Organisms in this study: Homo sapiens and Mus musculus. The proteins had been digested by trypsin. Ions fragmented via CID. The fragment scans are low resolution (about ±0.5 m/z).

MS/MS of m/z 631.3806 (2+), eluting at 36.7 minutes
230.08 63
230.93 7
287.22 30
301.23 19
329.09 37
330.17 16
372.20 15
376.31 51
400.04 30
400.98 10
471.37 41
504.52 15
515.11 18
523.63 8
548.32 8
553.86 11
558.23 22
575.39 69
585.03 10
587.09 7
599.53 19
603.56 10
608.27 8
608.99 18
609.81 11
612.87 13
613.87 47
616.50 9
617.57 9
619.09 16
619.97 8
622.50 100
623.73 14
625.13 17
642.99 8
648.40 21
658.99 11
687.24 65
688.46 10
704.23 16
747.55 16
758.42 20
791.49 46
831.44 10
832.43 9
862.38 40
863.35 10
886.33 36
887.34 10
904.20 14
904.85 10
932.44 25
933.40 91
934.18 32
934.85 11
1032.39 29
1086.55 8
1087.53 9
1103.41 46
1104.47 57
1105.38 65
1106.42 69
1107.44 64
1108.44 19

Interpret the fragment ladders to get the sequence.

The precursor ion at m/z 631.3806 carries charge 2+, so its neutral mass is 1260.747 Da.

We read the y series from the C-terminus, starting from water plus a proton (19.018):
y1 376.31: +357.29 = K(+229.16)
y2 504.52: +128.21 = Q
y3 575.39: +70.87 = A
y4 704.23: +128.84 = E
y5 791.49: +87.26 = S
y6 862.38: +70.89 = A
MH+ exceeds the last y ion by 399.37, corresponding to a gap consistent with A + V, or G + L/I, after taking off the terminal +229.16

b ladder, starting at 1.007 for a proton, read from the N-terminus:
b1 287.22: +286.21 = G with the terminal +229.16
b2 400.04: +112.82 = L/I
b3 471.37: +71.33 = A
b5 687.24: +215.87 = a gap consistent with D + T, or E + S
b6 758.42: +71.18 = A
b7 886.33: +127.91 = Q
Last b ion to MH+ minus water: 357.41 = K(+229.16)

Record: peptide (+229.16)-GLASEAQK(+229.16), matched; mass 1260.744 Da, calculated. The mass differences alone cannot distinguish L from I.

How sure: 0.99
Assignments: 622.50: precursor-H2O++, 575.39: y3+, 687.24: b5+, 376.31: y1+, 791.49: y5+, 471.37: b3+, 862.38: y6+, 886.33: b7+, 400.04: b2+, 287.22: b1+, 758.42: b6+, 704.23: y4+, 372.20: a2+, 504.52: y2+, 400.98: b2+ iso1, 863.35: y6+ iso1, 887.34: b7+ iso1